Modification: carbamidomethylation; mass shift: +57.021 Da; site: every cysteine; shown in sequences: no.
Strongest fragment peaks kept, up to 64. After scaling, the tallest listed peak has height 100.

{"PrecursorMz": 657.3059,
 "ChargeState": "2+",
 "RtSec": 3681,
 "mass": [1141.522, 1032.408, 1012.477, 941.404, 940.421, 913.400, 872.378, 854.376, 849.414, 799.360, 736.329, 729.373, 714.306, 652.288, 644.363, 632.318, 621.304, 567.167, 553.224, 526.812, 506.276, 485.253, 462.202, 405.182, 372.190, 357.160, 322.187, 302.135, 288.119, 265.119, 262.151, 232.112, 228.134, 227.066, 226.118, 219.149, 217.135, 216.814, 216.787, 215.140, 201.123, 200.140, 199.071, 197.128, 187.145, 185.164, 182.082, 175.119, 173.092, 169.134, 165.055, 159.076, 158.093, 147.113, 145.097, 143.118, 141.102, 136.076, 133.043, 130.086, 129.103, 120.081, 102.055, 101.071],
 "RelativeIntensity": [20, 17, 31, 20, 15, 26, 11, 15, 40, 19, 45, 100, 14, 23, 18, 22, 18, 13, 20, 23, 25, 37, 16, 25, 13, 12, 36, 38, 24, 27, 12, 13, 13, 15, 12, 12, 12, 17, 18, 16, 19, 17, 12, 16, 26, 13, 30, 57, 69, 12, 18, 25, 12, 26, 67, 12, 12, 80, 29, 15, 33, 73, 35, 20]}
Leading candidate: TAEYIDDIMSR
Probability: 99%
PTMs: none; Formula: C55H88N14O21S; Calculated mass: 1312.5969 Da; Precursor error: +0.3 ppm; Intensity explained: 33%; Bonds covered: 8 of 10; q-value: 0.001
Annotation:
102.055 E immonium
136.076 Y immonium
145.097 a_2
158.093 y_1-NH3
173.092 b_2
175.119 y_1
262.151 y_2
302.135 b_3
506.276 y_4
621.304 y_5
736.329 y_6
849.414 y_7
1012.477 y_8
1141.522 y_9

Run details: Digestion protease: trypsin. The peptide ions were fragmented by HCD.